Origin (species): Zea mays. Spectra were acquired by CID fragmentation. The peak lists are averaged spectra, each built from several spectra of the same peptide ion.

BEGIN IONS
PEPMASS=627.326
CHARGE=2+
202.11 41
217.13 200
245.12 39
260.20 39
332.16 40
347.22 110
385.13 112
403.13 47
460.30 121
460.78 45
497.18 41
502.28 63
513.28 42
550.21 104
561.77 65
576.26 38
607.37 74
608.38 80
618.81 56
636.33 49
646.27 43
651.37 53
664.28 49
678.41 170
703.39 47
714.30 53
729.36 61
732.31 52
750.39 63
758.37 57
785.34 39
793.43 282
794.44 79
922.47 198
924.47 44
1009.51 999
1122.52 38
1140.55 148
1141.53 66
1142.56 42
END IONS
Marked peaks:
m/z 260.20: y2+
m/z 347.22: y3+
m/z 460.30: y4+
m/z 607.37: y5+
m/z 678.41: y6+
m/z 793.43: y7+
m/z 922.47: y8+
m/z 1009.51: y9+
m/z 1140.55: y10+
m/z 245.12: b2+
m/z 332.16: b3+
m/z 1122.52: y10-H2O+
m/z 561.77: y10-H2O++
m/z 217.13: a2+
m/z 618.81: p-NH3++
m/z 403.13: int. SEDA
m/z 794.44: y7+ isotope
m/z 1141.53: y10+ isotope
Suggested sequence: LMSEDAFLSLK
Match confidence: 0.99
Modified residues: none
Calculated monoisotopic mass: 1252.6373 Da
Intensity explained: 69%
Order taken from the database: L10-K11